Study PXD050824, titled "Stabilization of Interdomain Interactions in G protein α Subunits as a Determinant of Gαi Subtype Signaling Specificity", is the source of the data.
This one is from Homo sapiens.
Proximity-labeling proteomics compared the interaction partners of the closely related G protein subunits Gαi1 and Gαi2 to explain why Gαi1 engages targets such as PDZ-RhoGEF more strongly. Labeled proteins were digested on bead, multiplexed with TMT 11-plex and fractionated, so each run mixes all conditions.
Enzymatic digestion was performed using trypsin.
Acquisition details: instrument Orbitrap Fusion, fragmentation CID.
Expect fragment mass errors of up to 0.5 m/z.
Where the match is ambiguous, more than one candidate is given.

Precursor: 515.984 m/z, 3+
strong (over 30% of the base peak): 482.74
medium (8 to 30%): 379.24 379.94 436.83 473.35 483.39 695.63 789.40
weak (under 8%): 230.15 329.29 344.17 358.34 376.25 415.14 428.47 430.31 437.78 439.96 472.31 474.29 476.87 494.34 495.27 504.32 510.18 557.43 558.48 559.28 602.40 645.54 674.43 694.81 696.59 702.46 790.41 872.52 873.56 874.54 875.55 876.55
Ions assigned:
y1	376.25
y2	473.35
precursor-H2O^3+	510.18
y8^2+	602.40
Interpretation: [TMT6plex]-LIFIDNQPK[TMT6plex]
Reliability: medium, 75%
Other contenders: [TMT6plex]-SEEVLRGLGK[TMT6plex], very low, 10%
Different peptides fit this precursor.
Observed mass: 1544.930 Da